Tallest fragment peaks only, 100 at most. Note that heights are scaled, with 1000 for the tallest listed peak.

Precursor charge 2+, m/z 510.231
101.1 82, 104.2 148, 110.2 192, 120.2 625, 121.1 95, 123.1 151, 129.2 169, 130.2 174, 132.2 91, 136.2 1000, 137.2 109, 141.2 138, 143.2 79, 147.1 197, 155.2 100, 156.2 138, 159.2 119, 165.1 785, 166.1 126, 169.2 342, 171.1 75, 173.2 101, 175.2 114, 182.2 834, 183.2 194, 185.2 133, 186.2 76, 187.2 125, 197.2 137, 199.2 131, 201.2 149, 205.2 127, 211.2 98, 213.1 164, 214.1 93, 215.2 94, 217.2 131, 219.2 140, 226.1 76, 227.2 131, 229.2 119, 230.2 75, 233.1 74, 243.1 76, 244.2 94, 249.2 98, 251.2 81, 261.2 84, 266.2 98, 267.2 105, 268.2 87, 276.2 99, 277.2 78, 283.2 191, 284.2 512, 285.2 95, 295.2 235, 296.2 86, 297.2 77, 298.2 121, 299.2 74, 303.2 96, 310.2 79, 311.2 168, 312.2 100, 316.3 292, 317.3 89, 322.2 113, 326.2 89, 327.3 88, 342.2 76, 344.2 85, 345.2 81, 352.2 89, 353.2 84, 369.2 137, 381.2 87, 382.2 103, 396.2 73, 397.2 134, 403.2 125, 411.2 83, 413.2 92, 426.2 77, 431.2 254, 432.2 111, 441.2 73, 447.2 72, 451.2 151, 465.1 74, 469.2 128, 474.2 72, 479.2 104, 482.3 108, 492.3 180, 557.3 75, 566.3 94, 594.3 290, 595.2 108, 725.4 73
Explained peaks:
- 182.2: y1 +Y
- 295.2: y2 +L
- 426.2: y3 +M
- 213.1: b2 +DP
- 284.2: b3 +A
- 431.2: b4 +F
- 594.3: b5 +Y
- 725.4: b6 +M
- 165.1: y1-NH3
- 266.2: b3-H2O
- 413.2: b4-H2O
- 185.2: a2
- 104.2: imm. M
- 120.2: imm. F
- 136.2: imm. Y
- 595.2: b5+i
Candidate sequences:
1. DPAFYMLY - confident
Formula: C50H66N8O13S
Explained intensity: 36%
Organism: Apis mellifera
Specificity: one end was not made by the enzyme
Stretches of unproven order: D1-P2

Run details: Species: Apis mellifera. Recorded for this sample: material: hemocytes; extract: cell-surface tryptic shaving peptides. Peptides were generated by digestion with trypsin. For these measurements the instrument was Orbitrap Exploris 240 and fragmentation was done by HCD. Fragment tolerance: 0.5 m/z.